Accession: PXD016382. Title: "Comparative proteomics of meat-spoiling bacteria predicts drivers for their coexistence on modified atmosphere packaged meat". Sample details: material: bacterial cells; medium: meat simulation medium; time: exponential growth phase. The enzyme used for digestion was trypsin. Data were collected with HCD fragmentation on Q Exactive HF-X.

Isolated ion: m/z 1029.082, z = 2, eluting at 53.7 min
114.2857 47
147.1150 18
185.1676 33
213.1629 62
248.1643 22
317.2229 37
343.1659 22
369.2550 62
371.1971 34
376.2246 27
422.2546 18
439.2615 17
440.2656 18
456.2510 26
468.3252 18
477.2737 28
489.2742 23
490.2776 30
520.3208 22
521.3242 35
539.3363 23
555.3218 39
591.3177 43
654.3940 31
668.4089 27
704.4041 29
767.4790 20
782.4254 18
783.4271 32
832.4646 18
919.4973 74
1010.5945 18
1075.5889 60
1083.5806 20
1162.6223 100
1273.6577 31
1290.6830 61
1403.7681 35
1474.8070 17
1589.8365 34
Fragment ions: 147.1150 = y1, 248.1643 = y2, 376.2246 = y4, 477.2737 = y5, 591.3177 = y6, 704.4041 = y7, 832.4646 = y8, 919.4973 = y9, 1075.5889 = y11, 1162.6223 = y12, 1290.6830 = y13, 1403.7681 = y14, 1474.8070 = y15, 1589.8365 = y16, 213.1629 = b2, 369.2550 = b4, 468.3252 = b5, 654.3940 = b7, 767.4790 = b8, 1273.6577 = y13-17, 185.1676 = a2, 343.1659 = int GVDA, 371.1971 = int VGVD
Potential peptides:
- LVVGVDALQSGVSQLNTGATK [99%]
PTMs: none; Formula: C88H153N25O31; Monoisotopic mass: 2056.1164 Da; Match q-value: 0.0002; Precursor neutral mass: 2056.149 Da; Order taken from the database: L1-V2, V3-G4, G11-V12, G18-A19